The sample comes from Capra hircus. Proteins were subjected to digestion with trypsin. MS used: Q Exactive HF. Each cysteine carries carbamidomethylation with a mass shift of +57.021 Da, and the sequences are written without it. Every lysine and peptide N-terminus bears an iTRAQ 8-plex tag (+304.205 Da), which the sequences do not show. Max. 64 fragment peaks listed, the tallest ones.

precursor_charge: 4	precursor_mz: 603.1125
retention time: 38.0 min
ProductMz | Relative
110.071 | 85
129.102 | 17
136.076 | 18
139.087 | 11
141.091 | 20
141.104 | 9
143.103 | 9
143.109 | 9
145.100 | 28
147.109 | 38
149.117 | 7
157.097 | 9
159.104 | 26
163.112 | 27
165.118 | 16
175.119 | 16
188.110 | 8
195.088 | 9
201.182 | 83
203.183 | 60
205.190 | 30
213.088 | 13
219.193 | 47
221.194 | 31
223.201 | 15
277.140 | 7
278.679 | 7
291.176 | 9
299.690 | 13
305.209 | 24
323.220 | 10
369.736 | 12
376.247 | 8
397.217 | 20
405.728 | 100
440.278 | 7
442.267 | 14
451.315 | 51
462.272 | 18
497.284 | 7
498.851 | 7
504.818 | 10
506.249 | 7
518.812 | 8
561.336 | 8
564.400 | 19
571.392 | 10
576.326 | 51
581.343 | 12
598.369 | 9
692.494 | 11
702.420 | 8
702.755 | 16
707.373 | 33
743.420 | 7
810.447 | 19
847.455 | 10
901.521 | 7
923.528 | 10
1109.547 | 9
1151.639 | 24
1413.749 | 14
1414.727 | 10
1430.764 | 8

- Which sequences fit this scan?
  1. HRPDLIDFDKLK (99%)

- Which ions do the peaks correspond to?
  110.071	imm(H)
213.088	int(PD)
291.176	b2-NH3²⁺
299.690	b2²⁺
305.209	tag ion
397.217	b4-NH3²⁺
405.728	b4²⁺
442.267	b1
451.315	y1
462.272	b5²⁺
498.851	y3²⁺
518.812	b6²⁺
564.400	y2
576.326	b7²⁺
581.343	b2-NH3
598.369	b2
707.373	b9²⁺
810.447	b4
923.528	b5
1151.639	b7
1413.749	b9

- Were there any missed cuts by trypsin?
  1, after K10.

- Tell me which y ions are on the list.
  y1, y2 and y3.

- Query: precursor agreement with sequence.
  Theoretical m/z = 603.1150, thus error = -4.1 ppm.